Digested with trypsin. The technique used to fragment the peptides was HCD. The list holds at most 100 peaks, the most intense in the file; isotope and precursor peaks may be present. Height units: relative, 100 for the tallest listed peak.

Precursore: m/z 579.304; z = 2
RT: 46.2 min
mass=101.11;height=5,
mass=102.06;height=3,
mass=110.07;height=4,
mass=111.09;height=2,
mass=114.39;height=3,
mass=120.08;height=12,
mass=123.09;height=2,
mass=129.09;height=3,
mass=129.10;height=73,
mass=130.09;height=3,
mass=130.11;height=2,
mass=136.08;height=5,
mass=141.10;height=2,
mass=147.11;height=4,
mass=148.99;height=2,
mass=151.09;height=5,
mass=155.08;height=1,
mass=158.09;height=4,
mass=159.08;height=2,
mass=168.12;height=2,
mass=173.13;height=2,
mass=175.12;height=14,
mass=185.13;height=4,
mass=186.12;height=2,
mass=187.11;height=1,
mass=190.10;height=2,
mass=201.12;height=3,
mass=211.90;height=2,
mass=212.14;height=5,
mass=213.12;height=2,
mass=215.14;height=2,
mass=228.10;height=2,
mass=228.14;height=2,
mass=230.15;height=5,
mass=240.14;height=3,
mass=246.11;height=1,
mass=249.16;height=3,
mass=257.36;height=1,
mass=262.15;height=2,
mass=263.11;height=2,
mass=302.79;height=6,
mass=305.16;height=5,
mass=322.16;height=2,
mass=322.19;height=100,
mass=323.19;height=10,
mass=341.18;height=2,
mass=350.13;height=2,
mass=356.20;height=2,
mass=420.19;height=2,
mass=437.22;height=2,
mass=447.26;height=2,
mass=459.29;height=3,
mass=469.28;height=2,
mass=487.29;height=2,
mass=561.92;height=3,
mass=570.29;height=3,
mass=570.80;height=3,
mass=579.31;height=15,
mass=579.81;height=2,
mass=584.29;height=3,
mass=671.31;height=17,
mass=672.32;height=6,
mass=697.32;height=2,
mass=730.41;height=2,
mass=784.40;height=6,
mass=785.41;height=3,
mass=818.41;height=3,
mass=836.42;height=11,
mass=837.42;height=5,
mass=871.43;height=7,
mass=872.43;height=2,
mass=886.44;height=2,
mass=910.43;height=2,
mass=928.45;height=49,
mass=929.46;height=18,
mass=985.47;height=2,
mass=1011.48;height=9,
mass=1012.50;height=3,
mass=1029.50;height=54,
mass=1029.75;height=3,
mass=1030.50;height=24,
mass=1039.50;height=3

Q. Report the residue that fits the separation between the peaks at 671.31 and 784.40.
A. The gap comes to 113.09. The residue that fits is leucine or isoleucine (L/I), residue mass 113.08.

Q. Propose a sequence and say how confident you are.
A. KTGSISFDFR
Posterior probability: 99%

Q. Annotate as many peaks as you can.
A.
y2 322.19
y9 1029.50
y8 928.45
y9 M+1 1030.50
y8 M+1 929.46
y5 671.31
precursor^2 579.31
y1 175.12
F immonium 120.08
b8 836.42
y2 M+1 323.19
y9-H2O 1011.48
y7 871.43
y6 784.40
y5 M+1 672.32
y2-NH3 305.16
b2-H2O 212.14
b8 M+1 837.42
b2 230.15
a1 101.11
y1-NH3 158.09
precursor-NH3^2 570.80
internal-SI 201.12
precursor-H2O^2 570.29
b8-H2O 818.41
y6 M+1 785.41
a5 459.29
y4 584.29
y8-H2O 910.43
precursor^2 M+1 579.81
b2-NH3 213.12
internal-SFD 350.13
internal-SI-CO 173.13
internal-TG 159.08
b5-H2O 469.28
y3 437.22
internal-TGS-H2O 228.10
y3-NH3 420.19
b5 487.29
internal-FD 263.11
b4-H2O 356.20
internal-TGS 246.11

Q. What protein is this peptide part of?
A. Neurexin-1 (Nrxn1, Q9CS84, Mus musculus), residues 507 to 516; it is shared, with other genes numbering 2.

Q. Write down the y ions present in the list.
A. y1, y2, y3, y4, y5, y6, y7, y8 and y9.